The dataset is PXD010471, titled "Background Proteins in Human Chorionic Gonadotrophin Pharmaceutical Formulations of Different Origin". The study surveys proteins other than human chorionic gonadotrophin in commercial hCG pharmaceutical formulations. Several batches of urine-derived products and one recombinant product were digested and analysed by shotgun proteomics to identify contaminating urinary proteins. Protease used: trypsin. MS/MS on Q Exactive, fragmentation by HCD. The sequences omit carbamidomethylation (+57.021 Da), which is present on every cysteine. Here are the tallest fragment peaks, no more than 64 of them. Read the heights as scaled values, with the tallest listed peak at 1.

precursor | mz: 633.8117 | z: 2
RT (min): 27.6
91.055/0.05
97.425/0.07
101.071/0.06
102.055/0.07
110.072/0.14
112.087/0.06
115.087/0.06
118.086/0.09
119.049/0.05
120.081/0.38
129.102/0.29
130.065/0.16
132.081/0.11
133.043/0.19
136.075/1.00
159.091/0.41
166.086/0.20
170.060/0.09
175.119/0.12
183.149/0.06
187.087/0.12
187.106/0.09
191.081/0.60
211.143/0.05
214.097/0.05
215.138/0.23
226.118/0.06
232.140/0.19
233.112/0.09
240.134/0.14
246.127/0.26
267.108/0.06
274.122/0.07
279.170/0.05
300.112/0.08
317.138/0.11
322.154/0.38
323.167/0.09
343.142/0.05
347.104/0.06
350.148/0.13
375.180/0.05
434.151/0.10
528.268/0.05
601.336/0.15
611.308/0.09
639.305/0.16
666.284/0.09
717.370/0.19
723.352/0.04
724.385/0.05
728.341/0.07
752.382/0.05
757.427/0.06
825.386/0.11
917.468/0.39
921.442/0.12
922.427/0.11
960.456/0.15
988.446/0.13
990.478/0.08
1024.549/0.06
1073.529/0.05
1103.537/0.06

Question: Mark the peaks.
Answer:
* 101.071 = imm. Q
* 112.087 = imm. R-NH3
* 120.081 = imm. F
* 133.043 = imm. C(cam)
* 136.075 = imm. Y
* 159.091 = imm. W
* 166.086 = y1
* 279.170 = y2
* 322.154 = a2
* 350.148 = b2
* 601.336 = y5
* 666.284 = b4
* 757.427 = y6
* 917.468 = y7
* 960.456 = a7
* 988.446 = b7
* 1103.537 = y8

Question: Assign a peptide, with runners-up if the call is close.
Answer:
1. YWCRPPQIF [0.99]

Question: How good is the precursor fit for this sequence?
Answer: Referenced to the computed m/z of 633.8081, the error is +5.8 ppm.

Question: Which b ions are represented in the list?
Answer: b2, b4 and b7.